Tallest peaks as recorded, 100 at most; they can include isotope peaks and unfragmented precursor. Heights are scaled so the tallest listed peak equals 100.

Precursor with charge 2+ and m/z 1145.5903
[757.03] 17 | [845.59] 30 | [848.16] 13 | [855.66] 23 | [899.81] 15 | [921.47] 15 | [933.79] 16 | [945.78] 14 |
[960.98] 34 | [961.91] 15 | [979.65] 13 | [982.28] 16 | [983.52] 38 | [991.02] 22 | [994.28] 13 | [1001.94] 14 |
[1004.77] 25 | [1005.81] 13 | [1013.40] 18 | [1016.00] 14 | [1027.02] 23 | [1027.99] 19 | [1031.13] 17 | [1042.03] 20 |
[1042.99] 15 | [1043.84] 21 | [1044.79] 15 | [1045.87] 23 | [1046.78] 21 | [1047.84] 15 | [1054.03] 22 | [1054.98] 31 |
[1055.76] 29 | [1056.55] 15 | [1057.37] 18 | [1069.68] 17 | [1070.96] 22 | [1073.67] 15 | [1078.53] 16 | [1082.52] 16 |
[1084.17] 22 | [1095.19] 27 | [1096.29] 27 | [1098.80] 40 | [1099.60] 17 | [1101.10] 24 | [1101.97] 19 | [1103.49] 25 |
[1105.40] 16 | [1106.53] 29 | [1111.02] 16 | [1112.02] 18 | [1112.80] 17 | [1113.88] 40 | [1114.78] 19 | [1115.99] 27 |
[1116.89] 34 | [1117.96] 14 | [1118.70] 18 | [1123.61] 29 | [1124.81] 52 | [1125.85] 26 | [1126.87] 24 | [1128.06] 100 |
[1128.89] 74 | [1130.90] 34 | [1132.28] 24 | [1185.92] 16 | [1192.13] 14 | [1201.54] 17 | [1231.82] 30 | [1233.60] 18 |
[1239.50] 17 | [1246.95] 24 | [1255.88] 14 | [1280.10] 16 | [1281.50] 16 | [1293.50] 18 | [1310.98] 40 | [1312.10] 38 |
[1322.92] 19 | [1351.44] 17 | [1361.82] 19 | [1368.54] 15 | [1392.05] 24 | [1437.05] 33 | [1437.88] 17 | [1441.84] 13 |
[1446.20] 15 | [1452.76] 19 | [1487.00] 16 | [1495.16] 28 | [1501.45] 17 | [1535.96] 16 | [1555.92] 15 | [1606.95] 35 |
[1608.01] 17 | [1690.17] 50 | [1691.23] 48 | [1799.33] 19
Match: [Gln->pyro-Glu]-QPQYTPM[Oxidation]SLEAQIVVIFAAGK (confidence 0.85); else another sequence or form (confidence 0.15)
Error: -2.4 ppm
Share of listed intensity explained: 11%
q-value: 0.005
Protein match: ATP synthase subunit alpha (atp1, F2YIA2)
Position in protein: 433-453
Protein's organism: Selaginella moellendorffii
Residues the ladder does not order: Q1-T5, P6-M7, S8-E10, Q12-I13, V14-K21
Peak labels:
845.59 → b7
899.81 → y9-18
1045.87 → y10
1116.89 → y11
1117.96 → y11 M+1
1446.20 → y14
1487.00 → b13
1690.17 → y16
1691.23 → y16 M+1

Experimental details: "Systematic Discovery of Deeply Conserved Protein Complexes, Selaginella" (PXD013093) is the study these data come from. This sample is of Selaginella moellendorffii origin. Recorded for this sample: run type: fraction series; material: green tissue; extract: native protein extract, size exclusion chromatography; fraction: SEC fraction 20. Digest: trypsin. The data come from Orbitrap Fusion Lumos. Fragments were measured at unit resolution, so match them within 0.5 m/z.